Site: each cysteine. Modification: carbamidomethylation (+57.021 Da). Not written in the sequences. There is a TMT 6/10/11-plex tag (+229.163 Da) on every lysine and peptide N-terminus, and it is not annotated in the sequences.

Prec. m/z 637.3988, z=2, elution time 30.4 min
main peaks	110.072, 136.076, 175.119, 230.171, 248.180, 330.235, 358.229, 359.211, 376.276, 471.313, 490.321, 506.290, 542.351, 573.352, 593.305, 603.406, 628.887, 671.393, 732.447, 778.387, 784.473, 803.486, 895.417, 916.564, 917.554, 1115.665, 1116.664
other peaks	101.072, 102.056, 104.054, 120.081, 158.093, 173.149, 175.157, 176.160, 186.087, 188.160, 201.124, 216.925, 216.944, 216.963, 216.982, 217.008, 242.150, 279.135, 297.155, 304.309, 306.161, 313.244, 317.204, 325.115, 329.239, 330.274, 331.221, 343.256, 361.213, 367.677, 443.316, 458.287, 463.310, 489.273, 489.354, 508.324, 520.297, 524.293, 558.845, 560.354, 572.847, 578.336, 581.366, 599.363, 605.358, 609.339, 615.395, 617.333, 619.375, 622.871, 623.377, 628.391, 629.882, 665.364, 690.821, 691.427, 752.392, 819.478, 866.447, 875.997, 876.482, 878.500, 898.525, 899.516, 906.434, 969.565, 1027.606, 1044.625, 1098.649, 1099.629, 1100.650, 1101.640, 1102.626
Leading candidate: QLAEINK (moderate, 65%); or QLAELNK (very low, 35%)
Neutral mass: 1272.783 Da
Fragment assignments for the leading candidate:
101.072 Imm-Q
102.056 Imm-E
230.171 cleaved tag
330.235 a1+
358.229 b1+
376.276 y1+
443.316 a2+
471.313 b2+
490.321 y2+
542.351 b3+
603.406 y3+
628.391 p-H2O++
628.887 p-NH3++
671.393 b4+
732.447 y4+
784.473 b5+
803.486 y5+
898.525 b6+
916.564 y6+

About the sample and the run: Source species: Rattus norvegicus. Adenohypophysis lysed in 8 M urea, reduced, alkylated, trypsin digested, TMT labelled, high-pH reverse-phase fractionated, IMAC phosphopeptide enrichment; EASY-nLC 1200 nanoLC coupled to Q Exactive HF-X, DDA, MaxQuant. Proteolysis was carried out with trypsin. Fragmentation mode: HCD.